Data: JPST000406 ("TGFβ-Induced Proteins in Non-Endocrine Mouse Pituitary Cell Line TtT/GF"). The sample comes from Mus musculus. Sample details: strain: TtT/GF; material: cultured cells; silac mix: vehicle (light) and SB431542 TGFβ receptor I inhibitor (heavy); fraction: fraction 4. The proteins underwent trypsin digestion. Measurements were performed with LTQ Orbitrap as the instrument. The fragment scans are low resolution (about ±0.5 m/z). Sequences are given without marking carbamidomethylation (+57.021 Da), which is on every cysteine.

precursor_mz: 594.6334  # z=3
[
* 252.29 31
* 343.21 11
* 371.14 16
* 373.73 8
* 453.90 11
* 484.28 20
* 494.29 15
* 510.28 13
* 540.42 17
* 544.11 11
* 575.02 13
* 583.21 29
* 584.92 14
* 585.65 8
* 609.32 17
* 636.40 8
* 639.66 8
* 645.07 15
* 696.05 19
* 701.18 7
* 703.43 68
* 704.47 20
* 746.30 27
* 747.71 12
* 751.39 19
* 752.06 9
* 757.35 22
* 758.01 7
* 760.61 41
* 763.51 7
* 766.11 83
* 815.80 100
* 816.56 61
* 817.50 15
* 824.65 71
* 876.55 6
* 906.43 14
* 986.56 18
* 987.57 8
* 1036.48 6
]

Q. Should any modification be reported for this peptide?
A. Yes, a heavy SILAC label on K1 and a heavy SILAC label on R14.

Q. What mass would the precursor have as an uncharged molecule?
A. 1780.878 Da, calculated as (m/z − 1.00728) × 3.

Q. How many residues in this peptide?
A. Length: 14 residues.

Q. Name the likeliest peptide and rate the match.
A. K(+6.02)QELEEICHDLEAR(+6.02)
Match probability: 99%

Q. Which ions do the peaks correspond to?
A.
- b12^2, 766.11
- y13^2, 824.65
- y12^2, 760.61
- y2, 252.29
- y6, 746.30
- b12-17^2 or b12-18^2, 757.35
- y12-18^2, 751.39
- y11^2, 696.05
- y5, 609.32
- b10^2, 645.07
- y4, 494.29
- y7, 906.43
- y9^2, 575.02
- y7^2, 453.90
- y10^2, 639.66
- b6, 763.51
- b11^2, 701.18
- b7, 876.55
- b8, 1036.48

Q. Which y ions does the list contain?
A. y2, y4, y5, y6, y7, y9, y10, y11, y12 and y13.

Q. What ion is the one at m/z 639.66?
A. The m/z 639.66 peak is y10^2, meaning the last 10 residues (EEICHDLEAR), charge 2+.

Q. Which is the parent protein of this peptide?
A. Myosin-9 (Myh9, Q8VDD5), residues 910 to 923.

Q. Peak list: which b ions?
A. b6, b7, b8, b10, b11 and b12.